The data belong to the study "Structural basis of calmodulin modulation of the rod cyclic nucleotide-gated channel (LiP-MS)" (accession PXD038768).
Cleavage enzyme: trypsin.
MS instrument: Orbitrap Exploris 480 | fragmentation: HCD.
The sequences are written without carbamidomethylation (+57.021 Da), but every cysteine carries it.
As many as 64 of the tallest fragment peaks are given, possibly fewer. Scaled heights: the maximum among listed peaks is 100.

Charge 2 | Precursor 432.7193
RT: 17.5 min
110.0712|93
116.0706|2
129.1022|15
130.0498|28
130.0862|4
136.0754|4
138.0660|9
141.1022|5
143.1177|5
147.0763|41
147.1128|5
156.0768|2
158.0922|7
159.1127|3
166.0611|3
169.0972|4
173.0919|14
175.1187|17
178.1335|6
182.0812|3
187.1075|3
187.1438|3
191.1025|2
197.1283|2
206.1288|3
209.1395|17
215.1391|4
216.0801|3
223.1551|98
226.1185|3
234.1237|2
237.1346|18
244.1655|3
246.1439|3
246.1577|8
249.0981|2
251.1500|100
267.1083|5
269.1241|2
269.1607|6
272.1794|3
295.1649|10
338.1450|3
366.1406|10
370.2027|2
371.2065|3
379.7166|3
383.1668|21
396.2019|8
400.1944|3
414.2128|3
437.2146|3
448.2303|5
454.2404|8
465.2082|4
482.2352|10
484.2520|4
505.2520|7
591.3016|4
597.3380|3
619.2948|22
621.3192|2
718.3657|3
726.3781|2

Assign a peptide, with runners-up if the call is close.
HVPGGGNVQ
Chance of being right: 0.98
Not ruled out: none

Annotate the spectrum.
m/z 147.0763: y1
m/z 246.1439: y2
m/z 237.1346: b2
m/z 448.2303: b5
m/z 505.2520: b6
m/z 619.2948: b7
m/z 718.3657: b8
m/z 130.0498: y1-17
m/z 209.1395: a2
m/z 591.3016: a7
m/z 269.1241: PGGG internal
m/z 383.1668: PGGGN internal
m/z 482.2352: PGGGNV internal
m/z 110.0712: immonium H